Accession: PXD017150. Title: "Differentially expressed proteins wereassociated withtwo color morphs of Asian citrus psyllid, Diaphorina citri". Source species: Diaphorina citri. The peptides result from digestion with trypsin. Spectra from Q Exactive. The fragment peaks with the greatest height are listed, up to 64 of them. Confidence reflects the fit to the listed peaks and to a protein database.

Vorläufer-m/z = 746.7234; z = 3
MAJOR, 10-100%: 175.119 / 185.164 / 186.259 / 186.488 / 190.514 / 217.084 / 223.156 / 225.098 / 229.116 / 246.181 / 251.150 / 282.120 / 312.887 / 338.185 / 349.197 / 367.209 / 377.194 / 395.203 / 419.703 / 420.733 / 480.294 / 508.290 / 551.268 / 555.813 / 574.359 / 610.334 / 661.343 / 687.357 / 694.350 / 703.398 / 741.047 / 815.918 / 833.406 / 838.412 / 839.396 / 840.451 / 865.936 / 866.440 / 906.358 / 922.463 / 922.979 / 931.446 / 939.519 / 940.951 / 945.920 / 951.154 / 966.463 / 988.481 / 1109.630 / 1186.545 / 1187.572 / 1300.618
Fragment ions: 246.18 is y(2)+ +VK, 574.36 is y(5)+ +NTL, 703.40 is y(6)+ +E, 840.45 is y(7)+ +H, 420.73 is y(7)++, 939.52 is y(8)+ +V, 1109.63 is y(10)+ +GL, 865.94 is y(16)++, 922.46 is y(17)++ +I, 395.20 is b(4)+, 508.29 is b(5)+ +I, 838.41 is b(9)+, 419.70 is b(9)++, 966.46 is b(10)+ +Q, 1186.55 is b(12)+ +YG, 377.19 is b(4)-H2O+, 931.45 is b(18)-H2O++, 988.48 is b(19)-NH3++, 367.21 is a(4)+, 480.29 is a(5)+, 741.05 is p-NH3+++, 223.16 is internal HI-CO, 225.10 is internal SH, 251.15 is internal HI, 282.12 is internal GSH, 338.19 is internal SHI, 866.44 is y(16)++ isotope
Hits:
* IGSHITGGDQYGLVHENTLVK (secure)
Modifications: none | Theoretical neutral mass: 2237.1440 Da | Intensity explained: 66% | Taxon: Diaphorina citri | Order taken from the database: I1-H4, T6-D9, N17-L19, V20-K21